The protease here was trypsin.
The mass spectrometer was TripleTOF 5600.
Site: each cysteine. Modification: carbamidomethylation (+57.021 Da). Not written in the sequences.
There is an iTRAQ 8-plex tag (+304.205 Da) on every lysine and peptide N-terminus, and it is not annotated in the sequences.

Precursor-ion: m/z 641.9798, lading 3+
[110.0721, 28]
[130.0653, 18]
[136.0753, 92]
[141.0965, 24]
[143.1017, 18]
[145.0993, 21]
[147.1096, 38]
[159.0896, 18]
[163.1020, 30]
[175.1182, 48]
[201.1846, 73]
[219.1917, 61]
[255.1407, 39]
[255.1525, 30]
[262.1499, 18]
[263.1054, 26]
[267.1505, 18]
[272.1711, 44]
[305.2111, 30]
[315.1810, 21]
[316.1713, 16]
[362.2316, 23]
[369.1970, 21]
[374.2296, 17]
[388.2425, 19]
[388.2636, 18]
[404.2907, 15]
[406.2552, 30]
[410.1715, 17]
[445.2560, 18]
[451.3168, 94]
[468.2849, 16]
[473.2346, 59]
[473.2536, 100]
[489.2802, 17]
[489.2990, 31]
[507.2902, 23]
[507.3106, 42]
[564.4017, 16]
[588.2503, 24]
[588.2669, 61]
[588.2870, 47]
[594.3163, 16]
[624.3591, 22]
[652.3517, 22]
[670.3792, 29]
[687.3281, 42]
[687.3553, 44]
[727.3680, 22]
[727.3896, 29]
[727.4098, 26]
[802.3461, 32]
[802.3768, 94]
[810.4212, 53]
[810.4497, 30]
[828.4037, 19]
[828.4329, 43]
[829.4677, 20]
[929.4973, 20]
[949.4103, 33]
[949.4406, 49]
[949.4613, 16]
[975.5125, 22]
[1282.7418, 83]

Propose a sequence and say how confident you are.
TTYGTFFDVDSNPR [99%]

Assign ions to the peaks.
y1 (175.1182); y2 (272.1711); y4 (473.2536); y5 (588.2669); y6 (687.3553); y7 (802.3768); y8 (949.4406); b1 (406.2552); b2 (507.3106); b3 (670.3792); b4 (727.3896); b5 (828.4329); b6 (975.5125); y2-NH3 (255.1407); b2-H2O (489.2990); b3-H2O (652.3517); b5-H2O (810.4212); int. FFD (410.1715); imm Y (136.0753); tag ion (305.2111)

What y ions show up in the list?
y1, y2, y4, y5, y6, y7 and y8.

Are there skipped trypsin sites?
There are none.

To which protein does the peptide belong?
Uncharacterized protein (Ahy_A07g033223, A0A445C8N2), residues 494 to 507.

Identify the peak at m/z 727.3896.
For m/z 727.3896, the assignment is b4: the first 4 residues (TTYG), charge 1+.